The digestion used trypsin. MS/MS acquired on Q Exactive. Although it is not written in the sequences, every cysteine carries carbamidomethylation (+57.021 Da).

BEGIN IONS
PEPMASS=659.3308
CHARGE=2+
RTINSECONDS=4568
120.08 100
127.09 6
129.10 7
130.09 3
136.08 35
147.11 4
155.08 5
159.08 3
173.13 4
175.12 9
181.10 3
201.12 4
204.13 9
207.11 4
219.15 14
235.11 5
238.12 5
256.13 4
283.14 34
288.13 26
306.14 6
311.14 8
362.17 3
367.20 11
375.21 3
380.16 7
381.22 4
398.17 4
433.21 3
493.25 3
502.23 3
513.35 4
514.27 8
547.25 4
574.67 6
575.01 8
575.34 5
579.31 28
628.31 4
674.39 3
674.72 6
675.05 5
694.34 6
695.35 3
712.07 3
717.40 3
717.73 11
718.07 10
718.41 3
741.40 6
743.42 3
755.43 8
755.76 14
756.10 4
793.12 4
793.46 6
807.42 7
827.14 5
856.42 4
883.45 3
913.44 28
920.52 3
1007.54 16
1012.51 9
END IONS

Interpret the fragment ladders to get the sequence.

Precursor m/z 659.3308, charge 2+, neutral mass 1316.647 Da.

y series, C-terminal end first, starting from the mass of water plus a proton (19.018):
y1 147.11: +128.09 = K
y2 204.13: +57.02 = G
y3 367.20: +163.07 = Y
y4 514.27: +147.07 = F
y5 628.31: +114.04 = N
y6 741.40: +113.09 = L/I
y7 856.42: +115.02 = D
y8 913.44: +57.02 = G
y9 1012.51: +99.07 = V
The whole peptide (MH+) lies 305.14 above the last y ion, matching a gap, not read here

The b-ion series, read from the N-terminus, with a start of 1.007 (one proton):
b2 159.08: +158.07 = a gap that could be A + S, or G + T
b3 306.14: +147.06 = F

Together the steps give (158.07 Da)FVGDLNFYGK, with each open stretch written as its mass. L = Leu or Ile.

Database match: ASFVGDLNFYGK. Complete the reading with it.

AS weighs 158.069, for the gap of 158.07.
Peptide mass: 1316.640 Da (calculated).

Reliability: very likely, 90%
Annotated peaks:
y1+ 147.11
y2+ 204.13
y3+ 367.20
y4+ 514.27
y5+ 628.31
y6+ 741.40
y7+ 856.42
y8+ 913.44
y9+ 1012.51
b2+ 159.08
b3+ 306.14
y1-H2O+ 129.10
y1-NH3+ 130.09
b3-H2O+ 288.13
int. SF-CO 207.11
int. SF 235.11
int. FY-CO 283.14
int. FY 311.14
F immonium 120.08
Y immonium 136.08